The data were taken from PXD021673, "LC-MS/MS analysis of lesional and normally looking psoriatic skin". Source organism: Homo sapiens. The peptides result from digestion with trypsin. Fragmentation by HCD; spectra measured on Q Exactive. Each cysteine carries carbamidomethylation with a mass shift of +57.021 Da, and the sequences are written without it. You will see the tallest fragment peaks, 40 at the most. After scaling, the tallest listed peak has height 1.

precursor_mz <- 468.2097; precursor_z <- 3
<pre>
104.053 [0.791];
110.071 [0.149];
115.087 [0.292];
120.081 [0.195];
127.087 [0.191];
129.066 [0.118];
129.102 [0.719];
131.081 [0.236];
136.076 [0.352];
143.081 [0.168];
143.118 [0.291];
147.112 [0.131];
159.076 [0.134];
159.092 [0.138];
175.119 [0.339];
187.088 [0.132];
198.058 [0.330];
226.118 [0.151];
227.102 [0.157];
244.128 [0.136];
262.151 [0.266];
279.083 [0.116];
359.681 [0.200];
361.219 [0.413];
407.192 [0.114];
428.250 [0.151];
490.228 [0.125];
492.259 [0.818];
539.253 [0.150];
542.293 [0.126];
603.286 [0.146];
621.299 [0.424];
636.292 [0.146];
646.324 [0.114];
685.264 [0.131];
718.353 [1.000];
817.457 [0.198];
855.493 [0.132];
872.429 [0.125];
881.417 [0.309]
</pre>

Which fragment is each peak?
- 175.119: y1
- 262.151: y2
- 361.219: y3
- 492.259: y4
- 621.299: y5
- 718.353: y6
- 359.681: y6 2+
- 881.417: y7
- 636.292: y10 2+
- 279.083: b2
- 685.264: b5
- 603.286: y5-H2O
- 227.102: int. PE
- 244.128: int. DK
- 407.192: int. DKY
- 104.053: Imm-M
- 136.076: Imm-Y

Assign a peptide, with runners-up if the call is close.
MM[+15.9949]DKYPEMVSR [85%]; alternatively M[+15.9949]MDKYPEMVSR [15%]
Too few site-determining ions to place the modification firmly.

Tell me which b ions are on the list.
b2 and b5.

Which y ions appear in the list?
y1, y2, y3, y4, y5, y6, y7 and y10.

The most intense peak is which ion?
You are looking at y6 at m/z 718.353, which corresponds to the last 6 residues (PEMVSR), charge 1+.